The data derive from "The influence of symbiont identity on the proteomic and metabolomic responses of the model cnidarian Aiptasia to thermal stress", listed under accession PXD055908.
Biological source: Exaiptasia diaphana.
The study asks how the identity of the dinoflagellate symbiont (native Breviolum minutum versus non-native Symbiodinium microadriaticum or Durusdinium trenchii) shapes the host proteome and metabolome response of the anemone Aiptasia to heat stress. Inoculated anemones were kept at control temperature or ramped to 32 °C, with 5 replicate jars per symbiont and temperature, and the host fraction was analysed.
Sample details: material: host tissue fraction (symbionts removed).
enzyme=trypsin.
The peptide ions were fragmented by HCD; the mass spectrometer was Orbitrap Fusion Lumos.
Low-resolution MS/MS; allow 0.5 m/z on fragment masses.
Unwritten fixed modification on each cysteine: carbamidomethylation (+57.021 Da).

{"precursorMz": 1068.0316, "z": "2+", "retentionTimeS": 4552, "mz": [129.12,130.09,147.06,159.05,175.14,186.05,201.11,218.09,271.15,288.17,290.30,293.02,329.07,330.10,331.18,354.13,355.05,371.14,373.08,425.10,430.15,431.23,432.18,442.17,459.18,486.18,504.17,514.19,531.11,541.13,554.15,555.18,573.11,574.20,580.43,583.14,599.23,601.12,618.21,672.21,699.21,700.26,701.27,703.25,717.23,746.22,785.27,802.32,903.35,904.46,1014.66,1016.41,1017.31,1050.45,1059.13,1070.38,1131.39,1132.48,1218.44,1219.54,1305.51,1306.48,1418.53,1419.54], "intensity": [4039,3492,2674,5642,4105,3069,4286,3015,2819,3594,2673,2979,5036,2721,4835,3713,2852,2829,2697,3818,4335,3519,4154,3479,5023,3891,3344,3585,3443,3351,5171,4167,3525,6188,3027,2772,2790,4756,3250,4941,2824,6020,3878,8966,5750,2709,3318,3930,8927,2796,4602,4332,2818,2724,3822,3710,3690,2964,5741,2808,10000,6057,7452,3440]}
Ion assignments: 147.06: y_1, 218.09: y_2, 288.17: b_2, 331.18: y_3, 371.14: b_3-18, 459.18: y_4, 486.18: b_4-18, 504.17: b_4, 574.20: y_5, 601.12: b_5-17, 618.21: b_5, 699.21: b_6-18, 703.25: y_6, 717.23: b_6, 802.32: y_7, 903.35: y_8, 904.46: y_8 13C, 1016.41: y_9, 1017.31: y_9 13C, 1059.13: prec-18^2, 1131.39: y_10, 1132.48: y_10 13C, 1218.44: y_11, 1219.54: y_11 13C, 1305.51: y_12, 1306.48: y_12 13C, 1418.53: y_13, 1419.54: y_13 13C
Rank 1: WTTDNVLSSDITVEDQIAK (confident, 99%)
Chemical formula: C92H147N23O35
Precursor error: +2.6 ppm
Measured neutral mass: 2134.049 Da
Stretches of unproven order: W1-T2, T3-D4